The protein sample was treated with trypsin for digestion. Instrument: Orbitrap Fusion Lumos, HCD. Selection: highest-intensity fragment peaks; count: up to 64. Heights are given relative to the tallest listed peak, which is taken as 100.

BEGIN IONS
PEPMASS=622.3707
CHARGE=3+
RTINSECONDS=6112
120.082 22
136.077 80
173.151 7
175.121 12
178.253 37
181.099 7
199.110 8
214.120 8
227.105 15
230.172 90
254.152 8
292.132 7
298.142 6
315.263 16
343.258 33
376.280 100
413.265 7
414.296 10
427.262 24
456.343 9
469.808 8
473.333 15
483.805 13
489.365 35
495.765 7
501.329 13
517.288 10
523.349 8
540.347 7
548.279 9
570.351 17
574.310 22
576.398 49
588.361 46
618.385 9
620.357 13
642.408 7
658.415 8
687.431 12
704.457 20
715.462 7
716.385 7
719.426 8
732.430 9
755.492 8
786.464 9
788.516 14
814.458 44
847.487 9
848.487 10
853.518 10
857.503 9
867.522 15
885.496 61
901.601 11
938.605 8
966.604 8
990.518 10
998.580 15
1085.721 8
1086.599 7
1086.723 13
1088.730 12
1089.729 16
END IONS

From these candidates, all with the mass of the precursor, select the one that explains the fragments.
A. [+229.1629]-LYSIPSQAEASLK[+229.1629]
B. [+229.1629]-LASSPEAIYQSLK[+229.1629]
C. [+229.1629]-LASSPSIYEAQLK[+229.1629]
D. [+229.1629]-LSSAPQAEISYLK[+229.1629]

[+229.1629]-LASSPEAIYQSLK[+229.1629], labeled B. The b and y ions that match come to 4 for A, 12 for B, 6 for C and 4 for D.

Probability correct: 0.99
Explained peaks:
  376.28 y1
  489.37 y2
  576.40 y3
  704.46 y4
  867.52 y5
  343.26 b1
  414.30 b2
  501.33 b3
  588.36 b4
  814.46 b6
  885.50 b7
  998.58 b8
  687.43 y4-NH3
  570.35 b4-H2O
  315.26 a1
  473.33 a3
  786.46 a6
  857.50 a7
  199.11 internal PE-CO
  227.11 internal PE
  292.13 internal YQ
  298.14 internal PEA
  136.08 imm. Y
  230.17 tag ion